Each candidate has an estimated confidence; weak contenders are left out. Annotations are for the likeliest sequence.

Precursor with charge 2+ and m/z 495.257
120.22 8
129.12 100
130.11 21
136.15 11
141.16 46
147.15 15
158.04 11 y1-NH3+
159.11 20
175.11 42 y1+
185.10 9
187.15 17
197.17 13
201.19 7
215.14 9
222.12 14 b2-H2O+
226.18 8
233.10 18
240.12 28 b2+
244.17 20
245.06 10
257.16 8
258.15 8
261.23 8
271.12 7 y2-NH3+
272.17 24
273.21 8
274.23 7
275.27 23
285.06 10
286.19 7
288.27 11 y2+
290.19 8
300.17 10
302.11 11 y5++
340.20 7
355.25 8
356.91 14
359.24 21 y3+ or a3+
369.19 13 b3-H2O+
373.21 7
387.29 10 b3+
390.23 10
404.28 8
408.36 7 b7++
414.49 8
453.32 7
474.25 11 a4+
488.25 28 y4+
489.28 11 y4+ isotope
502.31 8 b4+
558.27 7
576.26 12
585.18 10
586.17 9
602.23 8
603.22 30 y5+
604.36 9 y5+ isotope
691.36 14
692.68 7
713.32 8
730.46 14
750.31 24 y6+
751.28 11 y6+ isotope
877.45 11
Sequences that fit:
1. [-17.0265]-QKFDEALR: confident
Elemental formula: C44H68N12O14
Bond coverage: 5 of 7
Source protein: Phosphatidylinositol 4,5-bisphosphate 3-kinase catalytic subunit beta isoform (Pik3cb, Q8BTI9)
Location: 1037-1044
Species: Mus musculus
Order not fixed by the main ion series: Q1-K2, E5-A6

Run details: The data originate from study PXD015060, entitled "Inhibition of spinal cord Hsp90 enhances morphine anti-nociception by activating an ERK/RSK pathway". Species sampled: Mus musculus. Acquisition was done on Orbitrap Fusion Lumos. Fragments were measured at unit resolution, so match them within 0.5 m/z.